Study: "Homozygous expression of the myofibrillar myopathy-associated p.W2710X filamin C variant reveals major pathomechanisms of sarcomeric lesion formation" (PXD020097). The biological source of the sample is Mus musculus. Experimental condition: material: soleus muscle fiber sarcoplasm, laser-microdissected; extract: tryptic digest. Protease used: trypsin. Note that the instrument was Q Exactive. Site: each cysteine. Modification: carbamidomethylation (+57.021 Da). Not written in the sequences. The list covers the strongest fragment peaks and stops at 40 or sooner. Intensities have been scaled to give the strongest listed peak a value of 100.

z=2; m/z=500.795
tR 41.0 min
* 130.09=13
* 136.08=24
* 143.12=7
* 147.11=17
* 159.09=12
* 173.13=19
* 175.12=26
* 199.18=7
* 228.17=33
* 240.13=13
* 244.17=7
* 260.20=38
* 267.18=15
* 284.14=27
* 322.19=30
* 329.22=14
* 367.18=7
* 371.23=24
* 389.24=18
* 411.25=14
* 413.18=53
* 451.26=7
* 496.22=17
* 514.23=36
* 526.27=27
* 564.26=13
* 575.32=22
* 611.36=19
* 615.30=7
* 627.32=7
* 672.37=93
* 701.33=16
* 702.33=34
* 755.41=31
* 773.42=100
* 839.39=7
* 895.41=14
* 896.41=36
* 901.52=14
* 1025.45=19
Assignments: 147.11 y1 +K, 260.20 y2 +L, 389.24 y3 +E, 575.32 y4 +W, 672.37 y5 +P, 773.42 y6 +T, 901.52 y7 +K, 451.26 y7++, 228.17 b2 +VK, 329.22 b3 +T, 130.09 y1-NH3, 371.23 y3-H2O, 755.41 y6-H2O, 284.14 internal PW, 413.18 internal PWE, 514.23 internal TPWE, 526.27 internal PWEL, 159.09 imm(W)
Sequence: VKTPWELK (secure)
Mods: none
Formula: C48H77N11O12
Matched intensity: 62%
Backbone bonds with an ion: 7 of 7
Observed mass: 999.575 Da
Order not fixed by the main ion series: none